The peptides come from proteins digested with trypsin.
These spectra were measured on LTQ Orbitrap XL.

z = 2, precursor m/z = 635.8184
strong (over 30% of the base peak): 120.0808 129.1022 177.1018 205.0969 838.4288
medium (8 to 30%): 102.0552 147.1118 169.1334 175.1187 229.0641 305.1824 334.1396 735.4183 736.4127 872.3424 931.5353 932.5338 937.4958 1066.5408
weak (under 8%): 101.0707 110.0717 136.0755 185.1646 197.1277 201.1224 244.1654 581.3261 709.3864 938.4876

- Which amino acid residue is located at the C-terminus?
  Residue: lysine (K).

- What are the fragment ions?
  y1 at 147.11; y3 at 305.18; y5 at 581.33; y6 at 709.39; y7 at 838.43; y8 at 937.50; y9 at 1066.54; b2 at 205.10; b3 at 334.14; y1-H2O at 129.10; y2-NH3 at 201.12; a2 at 177.10; imm Q at 101.07; imm E at 102.06; imm F at 120.08; imm Y at 136.08

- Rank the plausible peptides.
  GFEVEQYLSAK
Match probability: 0.99

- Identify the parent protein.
  3-oxoacyl-[acyl-carrier-protein] synthase 2 (fabF, Q88LL4), residues 56 to 66.